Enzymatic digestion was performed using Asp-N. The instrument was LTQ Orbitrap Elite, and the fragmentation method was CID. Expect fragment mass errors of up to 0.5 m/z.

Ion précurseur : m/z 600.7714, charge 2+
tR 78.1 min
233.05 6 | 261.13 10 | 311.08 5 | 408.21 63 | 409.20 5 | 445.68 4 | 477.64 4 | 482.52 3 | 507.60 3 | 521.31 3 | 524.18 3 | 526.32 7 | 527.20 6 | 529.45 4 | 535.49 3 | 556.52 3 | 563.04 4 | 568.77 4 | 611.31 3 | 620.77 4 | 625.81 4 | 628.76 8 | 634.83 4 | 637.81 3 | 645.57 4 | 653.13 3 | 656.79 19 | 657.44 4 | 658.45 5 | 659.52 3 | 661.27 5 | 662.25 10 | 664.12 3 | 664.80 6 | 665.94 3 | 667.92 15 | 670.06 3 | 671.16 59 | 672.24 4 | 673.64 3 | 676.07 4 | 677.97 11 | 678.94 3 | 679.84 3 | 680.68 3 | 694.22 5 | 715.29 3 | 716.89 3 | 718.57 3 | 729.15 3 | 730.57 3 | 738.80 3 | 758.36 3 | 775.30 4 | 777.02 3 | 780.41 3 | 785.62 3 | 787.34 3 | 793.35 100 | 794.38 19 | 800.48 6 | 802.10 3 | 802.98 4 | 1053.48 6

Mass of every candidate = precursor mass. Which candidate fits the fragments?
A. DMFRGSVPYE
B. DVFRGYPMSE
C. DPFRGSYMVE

Chosen: A (DMFRGSVPYE). Tally of matched b and y ions: 9 for A, 4 for B and 4 for C.

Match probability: 99%
Peak annotations:
- y2, 311.08
- y3, 408.21
- y3 isotope, 409.20
- b6, 694.22
- b7-H2O, 775.30
- b7, 793.35
- b7 isotope, 794.38
- b9, 1053.48